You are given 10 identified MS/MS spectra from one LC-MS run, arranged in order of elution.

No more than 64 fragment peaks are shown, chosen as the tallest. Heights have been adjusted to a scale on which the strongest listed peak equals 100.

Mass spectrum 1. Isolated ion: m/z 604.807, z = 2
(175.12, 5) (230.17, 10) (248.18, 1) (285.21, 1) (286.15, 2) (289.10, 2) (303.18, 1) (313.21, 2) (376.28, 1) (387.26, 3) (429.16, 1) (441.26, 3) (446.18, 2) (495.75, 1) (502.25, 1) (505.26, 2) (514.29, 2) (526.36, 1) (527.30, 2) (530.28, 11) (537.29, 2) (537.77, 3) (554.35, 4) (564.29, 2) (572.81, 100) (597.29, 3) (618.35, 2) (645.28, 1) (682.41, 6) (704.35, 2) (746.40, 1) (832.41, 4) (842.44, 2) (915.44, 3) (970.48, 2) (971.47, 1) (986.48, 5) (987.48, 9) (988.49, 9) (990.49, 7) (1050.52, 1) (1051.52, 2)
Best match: (+229.16)-M(+15.99)QLQC(+57.02)QR
Conf.: 0.90
Elemental formula: C45[13C]4H86N15[15N]O15S2 | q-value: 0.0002 | From protein: Scaffold attachment factor B2 (Safb2, Q80YR5) | Organism: Mus musculus | Observed mass: 1207.599 Da | Residues whose order the peaks leave open: Q4-C5
Ions assigned: 572.81 [parent-CH4SO^2], 230.17 [intact tag], 682.41 [b4-CH4SO], 175.12 [y1], 832.41 [y6], 554.35 [b3-CH4SO], 441.26 [b2-CH4SO], 446.18 [y3-NH3], 704.35 [y5], 505.26 [b2], 842.44 [b5-CH4SO], 286.15 [y2-NH3], 618.35 [b3], 303.18 [y2]

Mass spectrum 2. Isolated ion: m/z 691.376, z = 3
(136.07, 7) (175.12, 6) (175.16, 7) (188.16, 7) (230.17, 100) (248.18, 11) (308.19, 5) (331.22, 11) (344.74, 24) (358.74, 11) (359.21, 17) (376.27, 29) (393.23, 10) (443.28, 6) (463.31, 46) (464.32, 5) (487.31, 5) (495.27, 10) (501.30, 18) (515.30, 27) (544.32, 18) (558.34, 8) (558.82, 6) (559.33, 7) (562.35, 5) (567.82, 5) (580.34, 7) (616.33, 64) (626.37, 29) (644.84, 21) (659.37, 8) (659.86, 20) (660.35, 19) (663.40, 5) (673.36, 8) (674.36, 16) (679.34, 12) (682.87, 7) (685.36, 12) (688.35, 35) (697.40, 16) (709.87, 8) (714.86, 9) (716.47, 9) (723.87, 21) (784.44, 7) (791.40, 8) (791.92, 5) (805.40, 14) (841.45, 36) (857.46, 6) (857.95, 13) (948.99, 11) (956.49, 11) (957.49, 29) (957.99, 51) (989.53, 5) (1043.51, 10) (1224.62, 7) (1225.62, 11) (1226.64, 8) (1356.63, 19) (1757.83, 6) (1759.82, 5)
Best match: (+229.16)-EK(+229.16)PSESDGSAYSK(+229.16)
Conf.: 0.99
Elemental formula: C81[13C]12H149N18[15N]3O31 | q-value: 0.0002 | From protein: NK-tumor recognition protein (Nktr, P30415) | Organism: Mus musculus | Observed mass: 2071.106 Da | Residues whose order the peaks leave open: P3-E5
Ions assigned: 230.17 [intact tag], 616.33 [b7^2], 463.31 [y2], 841.45 [y6], 688.35 [b9^2], 626.37 [y3], 376.27 [y1], 515.30 [b5^2], 723.87 [b10^2], 644.84 [b8^2], 1356.63 [y11], 359.21 [b1], 697.40 [y4], 805.40 [b11^2], 685.36 [parent-H2O^3], 358.74 [b2^2], 956.49 [y7], 331.22 [a1], 1043.51 [y8], 714.86 [b10-H2O^2], 716.47 [b2], 136.07 [imm Y], 784.44 [y5], 857.46 [y12^2], 558.82 [b6^2]

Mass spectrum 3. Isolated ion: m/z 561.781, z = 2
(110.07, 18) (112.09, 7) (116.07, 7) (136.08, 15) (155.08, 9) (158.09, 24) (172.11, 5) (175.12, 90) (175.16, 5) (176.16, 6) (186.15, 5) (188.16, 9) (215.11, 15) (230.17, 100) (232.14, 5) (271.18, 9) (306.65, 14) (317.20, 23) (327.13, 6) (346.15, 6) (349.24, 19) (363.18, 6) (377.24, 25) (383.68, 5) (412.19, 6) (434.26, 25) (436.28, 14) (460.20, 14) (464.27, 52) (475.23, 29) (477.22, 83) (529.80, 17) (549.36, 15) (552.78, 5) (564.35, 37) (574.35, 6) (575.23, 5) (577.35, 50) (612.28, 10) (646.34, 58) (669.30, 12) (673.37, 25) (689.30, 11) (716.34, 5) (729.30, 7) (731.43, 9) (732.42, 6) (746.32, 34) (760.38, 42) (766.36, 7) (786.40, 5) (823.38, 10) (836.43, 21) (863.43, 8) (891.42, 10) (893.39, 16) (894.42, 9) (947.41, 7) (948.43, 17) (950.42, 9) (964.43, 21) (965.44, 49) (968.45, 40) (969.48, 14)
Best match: (+229.16)-FGPDNMGR
Conf.: 0.99
Elemental formula: C45[13C]4H76N13[15N]O14S | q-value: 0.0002 | From protein: A-kinase anchor protein 8 (Akap8, Q9DBR0) | Organism: Mus musculus | Observed mass: 1121.547 Da | Residues whose order the peaks leave open: P3-D4
Ions assigned: 230.17 [intact tag], 175.12 [y1], 477.22 [y4], 646.34 [b4], 760.38 [b5], 746.32 [y7], 377.24 [b1], 434.26 [b2], 158.09 [y1-NH3], 349.24 [a1], 215.11 [y2-NH3], 460.20 [y4-NH3], 689.30 [y6], 891.42 [b6], 155.08 [int. GP], 863.43 [a6], 729.30 [y7-NH3], 112.09 [imm R-NH3], 346.15 [y3-NH3], 363.18 [y3], 327.13 [int. PDN], 552.78 [parent-H2O^2], 232.14 [y2], 575.23 [y5-NH3]

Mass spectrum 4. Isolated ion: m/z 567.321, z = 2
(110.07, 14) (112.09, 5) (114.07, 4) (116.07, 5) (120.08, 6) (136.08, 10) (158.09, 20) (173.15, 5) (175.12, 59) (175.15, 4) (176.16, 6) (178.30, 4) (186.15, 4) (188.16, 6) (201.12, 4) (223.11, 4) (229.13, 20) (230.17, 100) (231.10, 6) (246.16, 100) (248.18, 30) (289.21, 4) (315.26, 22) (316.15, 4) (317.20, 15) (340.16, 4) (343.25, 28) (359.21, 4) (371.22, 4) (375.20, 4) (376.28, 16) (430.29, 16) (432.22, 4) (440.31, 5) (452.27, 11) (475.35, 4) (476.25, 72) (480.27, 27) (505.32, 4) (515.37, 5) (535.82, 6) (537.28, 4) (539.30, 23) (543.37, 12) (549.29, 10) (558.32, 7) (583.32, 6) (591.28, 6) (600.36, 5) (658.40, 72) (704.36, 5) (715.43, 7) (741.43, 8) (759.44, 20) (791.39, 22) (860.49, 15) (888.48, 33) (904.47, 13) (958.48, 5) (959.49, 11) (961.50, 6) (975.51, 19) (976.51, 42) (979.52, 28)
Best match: (+229.16)-LSLDTEAR
Conf.: 0.99
Elemental formula: C45[13C]4H85N12[15N]O17 | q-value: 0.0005 | From protein: SAFB-like transcription modulator (Sltm, Q8CH25) | Organism: Mus musculus | Observed mass: 1132.627 Da | Residues whose order the peaks leave open: none
Ions assigned: 230.17 [intact tag], 246.16 [y2], 658.40 [b4], 476.25 [y4], 175.12 [y1], 888.48 [b6], 343.25 [b1], 791.39 [y7], 315.26 [a1], 759.44 [b5], 229.13 [y2-NH3], 158.09 [y1-NH3], 430.29 [b2], 860.49 [a6], 543.37 [b3], 741.43 [b5-H2O], 558.32 [parent-H2O^2], 591.28 [y5], 231.10 [int. TE], 704.36 [y6], 112.09 [imm R-NH3], 515.37 [a3], 201.12 [int. SL], 316.15 [int. SLD], 375.20 [y3]

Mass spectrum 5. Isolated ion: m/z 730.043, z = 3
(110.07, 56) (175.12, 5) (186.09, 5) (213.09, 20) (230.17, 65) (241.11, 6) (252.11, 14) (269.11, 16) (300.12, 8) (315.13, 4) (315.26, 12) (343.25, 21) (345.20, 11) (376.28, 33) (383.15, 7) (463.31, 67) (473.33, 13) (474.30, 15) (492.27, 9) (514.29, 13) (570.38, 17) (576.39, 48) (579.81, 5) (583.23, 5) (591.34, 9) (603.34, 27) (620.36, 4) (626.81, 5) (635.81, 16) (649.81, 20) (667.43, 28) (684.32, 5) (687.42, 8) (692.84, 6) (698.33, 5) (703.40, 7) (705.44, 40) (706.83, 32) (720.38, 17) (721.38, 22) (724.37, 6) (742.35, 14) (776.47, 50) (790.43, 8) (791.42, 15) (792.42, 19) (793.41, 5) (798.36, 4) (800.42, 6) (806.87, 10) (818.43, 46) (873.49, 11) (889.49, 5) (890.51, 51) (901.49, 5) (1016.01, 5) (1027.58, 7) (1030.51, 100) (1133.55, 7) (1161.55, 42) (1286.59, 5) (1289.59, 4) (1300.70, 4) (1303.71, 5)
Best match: (+229.16)-IMEQSPDMHNAEISK(+229.16)
Conf.: 0.99
Elemental formula: C87[13C]8H156N22[15N]2O30S2 | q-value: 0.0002 | Observed mass: 2187.107 Da | Residues whose order the peaks leave open: Q4-S5, P6-D7
Ions assigned: 1030.51 [b7], 463.31 [y2], 230.17 [intact tag], 110.07 [imm H], 890.51 [y6], 776.47 [y5], 576.39 [y3], 818.43 [b5], 1161.55 [b8], 705.44 [y4], 376.28 [y1], 706.83 [b10^2], 603.34 [b3], 343.25 [b1], 649.81 [b9^2], 213.09 [int. PD], 269.11 [int. MH], 474.30 [b2], 742.35 [b11^2], 252.11 [int. HN], 514.29 [y7^2], 315.26 [a1], 873.49 [y6-NH3], 806.87 [b12^2], 790.43 [a5], 687.42 [y4-H2O], 300.12 [int. SPD], 1133.55 [a8], 383.15 [int. MHN], 1027.58 [y7], 241.11 [int. MH-CO], 800.42 [b5-H2O], 724.37 [parent-NH3^3], 186.09 [int. NA], 579.81 [y8^2], 798.36 [b12-NH3^2], 315.13 [int. NAE]

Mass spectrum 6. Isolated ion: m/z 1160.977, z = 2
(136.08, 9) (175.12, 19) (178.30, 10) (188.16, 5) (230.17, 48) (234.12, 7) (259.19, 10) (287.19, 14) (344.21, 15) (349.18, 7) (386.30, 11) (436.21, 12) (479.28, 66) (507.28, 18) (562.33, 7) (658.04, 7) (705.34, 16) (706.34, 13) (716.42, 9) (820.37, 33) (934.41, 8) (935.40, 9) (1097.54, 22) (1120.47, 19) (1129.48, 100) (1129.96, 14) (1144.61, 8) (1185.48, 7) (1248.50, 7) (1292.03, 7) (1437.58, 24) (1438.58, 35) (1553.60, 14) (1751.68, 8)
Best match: (+229.16)-GGYM(+15.99)DDGGYSMNFNMSSSR
Conf.: 0.90
Elemental formula: C92[13C]4H142N25[15N]O35S3 | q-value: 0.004 | Observed mass: 2319.939 Da | Residues whose order the peaks leave open: M4-D6, G7-S10, M11-M15
Ions assigned: 479.28 [a3], 230.17 [intact tag], 1438.58 [y13 iso1], 820.37 [b6-CH4SO], 1437.58 [y13], 175.12 [y1], 507.28 [b3], 344.21 [b2], 287.19 [b1], 436.21 [y4], 259.19 [a1], 136.08 [imm Y], 934.41 [b8-CH4SO], 1248.50 [b10], 349.18 [y3]

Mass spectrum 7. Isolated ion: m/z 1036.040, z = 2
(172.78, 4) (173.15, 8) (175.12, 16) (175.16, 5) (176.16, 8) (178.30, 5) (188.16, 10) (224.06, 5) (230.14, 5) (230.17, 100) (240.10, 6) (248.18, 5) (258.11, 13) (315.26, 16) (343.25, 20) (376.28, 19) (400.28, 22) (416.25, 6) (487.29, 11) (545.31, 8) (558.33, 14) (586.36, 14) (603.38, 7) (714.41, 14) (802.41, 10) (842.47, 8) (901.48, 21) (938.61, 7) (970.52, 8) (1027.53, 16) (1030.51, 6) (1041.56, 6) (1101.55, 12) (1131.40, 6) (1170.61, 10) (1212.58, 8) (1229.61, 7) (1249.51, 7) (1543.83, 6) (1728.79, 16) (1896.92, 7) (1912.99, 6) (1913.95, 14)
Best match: (+229.16)-LGWQQQAEVQELQER
Conf.: 0.99
Elemental formula: C87[13C]4H144N25[15N]O29 | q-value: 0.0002 | From protein: Microtubule-associated tumor suppressor candidate 2 homolog (Mtus2, Q3UHD3) | Organism: Mus musculus | Observed mass: 2070.065 Da | Residues whose order the peaks leave open: Q10-E11, L12-E14
Ions assigned: 230.17 [intact tag], 400.28 [b2], 901.48 [y7], 343.25 [b1], 1027.53 [parent-NH3^2], 315.26 [a1], 175.12 [y1], 714.41 [b4], 586.36 [b3], 258.11 [int. QE], 1101.55 [y9], 802.41 [y6], 1170.61 [b8], 842.47 [b5], 970.52 [b6], 1212.58 [y10-NH3], 545.31 [y4], 1229.61 [y10], 240.10 [int. QE-H2O], 1041.56 [b7], 1030.51 [y8]

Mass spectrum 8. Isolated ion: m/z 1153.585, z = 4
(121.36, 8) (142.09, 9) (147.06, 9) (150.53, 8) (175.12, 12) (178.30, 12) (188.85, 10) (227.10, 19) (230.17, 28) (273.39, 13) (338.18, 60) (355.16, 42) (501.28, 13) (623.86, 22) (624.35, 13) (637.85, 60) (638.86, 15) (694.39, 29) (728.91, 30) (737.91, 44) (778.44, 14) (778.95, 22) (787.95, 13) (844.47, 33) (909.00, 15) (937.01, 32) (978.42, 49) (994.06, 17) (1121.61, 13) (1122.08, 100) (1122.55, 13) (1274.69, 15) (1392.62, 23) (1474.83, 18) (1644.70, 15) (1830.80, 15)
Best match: (+229.16)-VK(+229.16)EENSEISVNAGGIPEQIQSLSVHDSQAQPNANEDYR
Conf.: 0.90
Elemental formula: C189[13C]8H314N54[15N]2O71 | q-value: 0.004 | From protein: STE20/SPS1-related proline-alanine-rich protein kinase (Stk39, Q9Z1W9) | Organism: Mus musculus | Observed mass: 4610.311 Da | Residues whose order the peaks leave open: V1-E7, V10-N11, A12-G14, I15-L22, S23-V24, H25-D26, S27-Q30, P31-D36
Ions assigned: 637.85 [b7^2], 338.18 [y2], 978.42 [y8], 737.91 [b9^2], 355.16 [int. PEQ], 844.47 [b11^2], 937.01 [b14^2], 728.91 [b9-H2O^2], 694.39 [b8^2], 230.17 [intact tag], 1392.62 [y12], 778.95 [b10-H2O^2 iso1], 227.10 [int. PE], 1274.69 [b7], 1830.80 [y16], 1644.70 [y14], 778.44 [b10-H2O^2], 175.12 [y1]

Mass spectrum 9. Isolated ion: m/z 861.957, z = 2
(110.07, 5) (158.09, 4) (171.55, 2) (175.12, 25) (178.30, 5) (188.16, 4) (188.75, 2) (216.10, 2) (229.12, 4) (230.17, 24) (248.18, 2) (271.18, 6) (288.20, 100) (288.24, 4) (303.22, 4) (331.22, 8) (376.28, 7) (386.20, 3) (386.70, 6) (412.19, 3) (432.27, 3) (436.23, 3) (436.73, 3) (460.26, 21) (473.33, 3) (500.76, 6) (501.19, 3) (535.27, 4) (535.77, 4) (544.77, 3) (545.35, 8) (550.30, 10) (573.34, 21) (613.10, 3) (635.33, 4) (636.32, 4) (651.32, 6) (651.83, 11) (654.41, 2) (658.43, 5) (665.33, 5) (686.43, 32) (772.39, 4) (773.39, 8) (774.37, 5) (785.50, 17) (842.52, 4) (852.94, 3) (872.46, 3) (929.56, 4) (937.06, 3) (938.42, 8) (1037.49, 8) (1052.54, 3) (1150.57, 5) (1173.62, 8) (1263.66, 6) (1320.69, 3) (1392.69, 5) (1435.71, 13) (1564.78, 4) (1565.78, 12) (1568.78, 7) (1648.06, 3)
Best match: (+229.16)-TELLVGSEDFDIR
Conf.: 0.99
Elemental formula: C73[13C]4H124N17[15N]O26 | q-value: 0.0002 | From protein: BBSome complex member BBS2 (Bbs2, Q9CWF6) | Organism: Mus musculus | Observed mass: 1721.899 Da | Residues whose order the peaks leave open: none
Ions assigned: 288.20 [y2], 686.43 [b4], 175.12 [y1], 230.17 [intact tag], 573.34 [b3], 460.26 [b2], 785.50 [b5], 1435.71 [b11], 550.30 [y4], 1173.62 [b9], 938.42 [y8], 1037.49 [y9], 331.22 [b1], 545.35 [a3], 271.18 [y2-NH3], 1263.66 [y11], 1150.57 [y10], 1392.69 [y12], 665.33 [y5], 658.43 [a4], 303.22 [a1], 158.09 [y1-NH3], 842.52 [b6], 929.56 [b7], 229.12 [int. DI], 1320.69 [b10], 386.20 [y3-NH3], 432.27 [a2]

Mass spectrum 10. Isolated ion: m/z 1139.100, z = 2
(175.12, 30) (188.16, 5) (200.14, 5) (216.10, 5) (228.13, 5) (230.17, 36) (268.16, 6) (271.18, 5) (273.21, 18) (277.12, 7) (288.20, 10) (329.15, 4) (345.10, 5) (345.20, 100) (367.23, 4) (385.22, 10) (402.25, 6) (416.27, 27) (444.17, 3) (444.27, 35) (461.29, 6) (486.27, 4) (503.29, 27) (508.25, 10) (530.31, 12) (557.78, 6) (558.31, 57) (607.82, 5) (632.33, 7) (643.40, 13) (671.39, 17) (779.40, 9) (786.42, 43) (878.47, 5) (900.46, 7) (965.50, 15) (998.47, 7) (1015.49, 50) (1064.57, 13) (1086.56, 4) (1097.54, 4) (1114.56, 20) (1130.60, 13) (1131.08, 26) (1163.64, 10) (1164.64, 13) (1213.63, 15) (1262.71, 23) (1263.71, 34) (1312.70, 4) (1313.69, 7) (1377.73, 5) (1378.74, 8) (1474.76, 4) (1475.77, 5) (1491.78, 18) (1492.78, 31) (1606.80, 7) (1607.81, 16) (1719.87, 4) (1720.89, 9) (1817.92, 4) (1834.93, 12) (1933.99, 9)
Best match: (+229.16)-DVNLDNDVVVSVFETNIR
Conf.: 0.99
Elemental formula: C96[13C]4H162N25[15N]O34 | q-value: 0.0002 | Observed mass: 2276.185 Da | Residues whose order the peaks leave open: none
Ions assigned: 345.20 [b1], 558.31 [b3], 1015.49 [b7], 786.42 [b5], 230.17 [intact tag], 444.27 [b2], 1263.71 [y11 iso1], 1492.78 [y13 iso1], 175.12 [y1], 416.27 [a2], 503.29 [y4], 1262.71 [y11], 1114.56 [b8], 1491.78 [y13], 671.39 [b4], 965.50 [y8], 1213.63 [b9], 1064.57 [y9], 1164.64 [y10 iso1], 1130.60 [parent-NH3^2], 643.40 [a4], 530.31 [a3], 385.22 [y3-NH3], 1163.64 [y10], 288.20 [y2], 779.40 [y6], 1378.74 [y12 iso1], 1606.80 [y14], 998.47 [b7-NH3], 277.12 [int. FE], 900.46 [b6], 632.33 [y5], 402.25 [y3], 216.10 [int. TN], 878.47 [y7], 271.18 [y2-NH3], 1377.73 [y12], 228.13 [int. NL], 1475.77 [y13-NH3 iso1], 345.10 [int. DND], 200.14 [int. NL-CO], 486.27 [y4-NH3], 1474.76 [y13-NH3], 1312.70 [b10], 329.15 [int. NDV], 1097.54 [b8-NH3], 1086.56 [a8], 444.17 [int. DNDV]

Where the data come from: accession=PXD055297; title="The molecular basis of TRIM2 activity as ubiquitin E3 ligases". Species listed for the study: Homo sapiens and Mus musculus. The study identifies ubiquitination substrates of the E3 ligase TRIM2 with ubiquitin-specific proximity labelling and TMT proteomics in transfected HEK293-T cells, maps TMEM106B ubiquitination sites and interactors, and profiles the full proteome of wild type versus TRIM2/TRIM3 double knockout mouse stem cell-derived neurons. Conditions of this sample: method: TMT isobaric labelling, high pH reversed-phase fractionation, nanoLC-MS/MS DDA; fraction: fraction 10. The digestion used trypsin. Fragmented using HCD.